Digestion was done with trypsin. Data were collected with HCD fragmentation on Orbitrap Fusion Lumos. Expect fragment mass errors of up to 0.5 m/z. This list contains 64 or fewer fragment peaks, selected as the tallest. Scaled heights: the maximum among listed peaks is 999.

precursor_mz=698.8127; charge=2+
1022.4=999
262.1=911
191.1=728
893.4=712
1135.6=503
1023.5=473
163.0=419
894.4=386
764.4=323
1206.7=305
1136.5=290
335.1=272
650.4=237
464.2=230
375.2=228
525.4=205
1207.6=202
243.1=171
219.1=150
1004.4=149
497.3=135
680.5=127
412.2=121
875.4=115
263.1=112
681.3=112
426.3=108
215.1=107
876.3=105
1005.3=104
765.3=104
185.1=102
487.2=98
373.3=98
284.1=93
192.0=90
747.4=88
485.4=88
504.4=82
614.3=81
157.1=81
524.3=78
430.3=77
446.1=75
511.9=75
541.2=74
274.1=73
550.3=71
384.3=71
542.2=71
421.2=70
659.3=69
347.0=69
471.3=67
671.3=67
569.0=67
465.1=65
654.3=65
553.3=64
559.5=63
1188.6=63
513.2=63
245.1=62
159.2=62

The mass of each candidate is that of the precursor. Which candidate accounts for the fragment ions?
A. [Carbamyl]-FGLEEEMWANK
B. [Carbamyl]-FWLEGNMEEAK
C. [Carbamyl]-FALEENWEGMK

Best fit: C
b and y ions with a match: 3 for A, 3 for B and 14 for C.

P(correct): 0.90
Marked peaks: y3 (335.1); y4 (464.2); y5 (650.4); y6 (764.4); y7 (893.4); y8 (1022.4); y8²⁺ (511.9); y9 (1135.6); y10 (1206.7); b1 (191.1); b2 (262.1); b3 (375.2); b4 (504.4); b6 (747.4); y4-H2O (446.1); y7-H2O (875.4); y8-H2O (1004.4); y10-H2O (1188.6); b2-NH3 (245.1); b4-NH3 (487.2); a1 (163.0); imm. W (159.2); y4+i (465.1); y6+i (765.3); y7+i (894.4); y8-H2O+i (1005.3); y8+i (1023.5); y9+i (1136.5); y10+i (1207.6)